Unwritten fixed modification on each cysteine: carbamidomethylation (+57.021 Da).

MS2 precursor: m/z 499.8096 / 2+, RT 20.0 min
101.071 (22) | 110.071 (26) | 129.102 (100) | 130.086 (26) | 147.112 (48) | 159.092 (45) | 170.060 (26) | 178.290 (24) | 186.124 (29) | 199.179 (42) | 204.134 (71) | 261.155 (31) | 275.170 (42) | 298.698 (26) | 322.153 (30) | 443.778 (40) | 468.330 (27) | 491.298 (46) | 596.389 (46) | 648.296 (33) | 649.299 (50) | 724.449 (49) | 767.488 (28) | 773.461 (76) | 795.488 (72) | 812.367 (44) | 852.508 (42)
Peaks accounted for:
129.10: y(1)-H2O
795.49: b(7)
204.13: y(2)
724.45: b(6)
147.11: y(1)
491.30: parent-NH3²⁺
596.39: b(5)
275.17: y(3)
852.51: b(8)
186.12: y(2)-H2O
767.49: a(7)
468.33: b(4)
298.70: b(5)²⁺
130.09: y(1)-NH3
101.07: immonium Q
Best candidate: RLVVQQAGK
Probability: 99%
PTMs: none
Mass error: +1.4 ppm
Explained intensity: 59%

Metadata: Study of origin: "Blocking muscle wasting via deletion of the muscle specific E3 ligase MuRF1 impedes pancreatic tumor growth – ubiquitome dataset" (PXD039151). The sample was obtained from Mus musculus. Tibialis anterior muscles pooled per group (3-6 mice), proteins extracted and trypsin digested, diGly (K-ε-GG) peptides enriched with the PTMScan Ubiquitin Remnant Motif kit, LC-MS/MS on Orbitrap Fusion Lumos. Conditions of this sample: material: tibialis anterior muscle (pooled); extract: diGly (K-ε-GG) ubiquitin remnant peptide enrichment. Proteolytic enzyme: trypsin. Fragment spectra were generated by HCD and measured on Orbitrap Fusion Lumos.